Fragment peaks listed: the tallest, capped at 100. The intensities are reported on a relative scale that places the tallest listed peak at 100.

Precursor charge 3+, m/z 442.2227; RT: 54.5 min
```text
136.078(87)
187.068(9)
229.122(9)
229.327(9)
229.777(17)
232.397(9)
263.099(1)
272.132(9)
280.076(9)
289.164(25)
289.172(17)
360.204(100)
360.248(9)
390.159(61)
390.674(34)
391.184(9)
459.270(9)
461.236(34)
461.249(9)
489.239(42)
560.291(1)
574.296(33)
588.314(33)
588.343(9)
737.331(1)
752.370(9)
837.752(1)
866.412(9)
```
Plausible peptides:
#1 (+26.02)-TFDVVYDVAGGR, 90%
Modified residues: an acetaldehyde adduct on the N-terminus; Monoisotopic mass: 1323.6459 Da; Matched intensity: 69%; Cleavages seen: 7 of 11; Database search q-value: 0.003; Neutral mass: 1323.646 Da; Stretches of unproven order: T1-D3, G10-R12
Annotated peaks: 289.164 (y3), 360.204 (y4), 459.270 (y5), 574.296 (y6), 390.159 (b3), 489.239 (b4), 588.314 (b5), 866.412 (b7), 272.132 (y3-NH3), 461.249 (a4), 136.078 (imm Y)

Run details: Source species: Vitis vinifera. Experimental condition: material: leaf apoplastic fluid; extract: apoplastic proteins, methanol/ammonium acetate precipitated, in-gel trypsin digest. Digestion: trypsin. The data come from TripleTOF 6600.